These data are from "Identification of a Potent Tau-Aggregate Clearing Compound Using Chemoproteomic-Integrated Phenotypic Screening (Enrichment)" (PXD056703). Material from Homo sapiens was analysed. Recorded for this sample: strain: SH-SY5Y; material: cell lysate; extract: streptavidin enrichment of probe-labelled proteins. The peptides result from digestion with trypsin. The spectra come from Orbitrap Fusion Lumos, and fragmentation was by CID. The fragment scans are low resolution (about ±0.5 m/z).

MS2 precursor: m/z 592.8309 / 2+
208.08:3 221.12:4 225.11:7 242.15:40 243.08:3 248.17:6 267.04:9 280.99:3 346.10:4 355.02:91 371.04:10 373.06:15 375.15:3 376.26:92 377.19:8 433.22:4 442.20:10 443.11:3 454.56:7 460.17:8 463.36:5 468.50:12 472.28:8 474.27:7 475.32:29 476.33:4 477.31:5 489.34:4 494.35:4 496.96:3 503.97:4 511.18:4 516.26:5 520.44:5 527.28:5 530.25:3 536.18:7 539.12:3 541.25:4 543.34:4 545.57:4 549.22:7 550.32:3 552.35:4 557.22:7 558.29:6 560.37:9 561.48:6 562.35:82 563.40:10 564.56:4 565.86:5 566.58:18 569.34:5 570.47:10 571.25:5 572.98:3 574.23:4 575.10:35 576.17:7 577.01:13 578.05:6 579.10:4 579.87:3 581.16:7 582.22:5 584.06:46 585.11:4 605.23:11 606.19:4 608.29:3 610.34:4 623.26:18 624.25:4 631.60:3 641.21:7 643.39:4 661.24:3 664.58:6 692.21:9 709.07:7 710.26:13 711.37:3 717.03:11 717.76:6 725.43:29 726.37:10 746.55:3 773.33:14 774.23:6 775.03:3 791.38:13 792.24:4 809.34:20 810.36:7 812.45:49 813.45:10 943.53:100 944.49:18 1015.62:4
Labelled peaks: 376.26 (y1 +K[TMT6plex]), 475.32 (y2 +V), 562.35 (y3 +S), 725.43 (y4 +Y), 812.45 (y5 +S), 943.53 (y6 +M), 242.15 (b2 +IQ), 373.06 (b3 +M), 460.17 (b4 +S), 623.26 (b5 +Y), 710.26 (b6 +S), 809.34 (b7 +V), 225.11 (b2-NH3), 442.20 (b4-H2O), 605.23 (b5-H2O), 692.21 (b6-H2O), 791.38 (b7-H2O), 584.06 (parent-H2O++), 377.19 (y1 M+1), 476.33 (y2 M+1), 563.40 (y3 M+1), 624.25 (b5 M+1), 711.37 (b6 M+1), 726.37 (y4 M+1), 810.36 (b7 M+1), 813.45 (y5 M+1), 944.49 (y6 M+1)
First choice: IQMSYSVK[TMT6plex] [0.99]
PTMs: a TMT 6/10/11-plex tag on K8; Calculated monoisotopic mass: 1183.6474 Da; Precursor error: -0.1 ppm; Explained intensity: 56%; Backbone bonds with an ion: 6 of 7; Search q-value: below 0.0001; Species: Homo sapiens; Precursor neutral mass: 1183.647 Da; Residues the ladder does not order: I1-Q2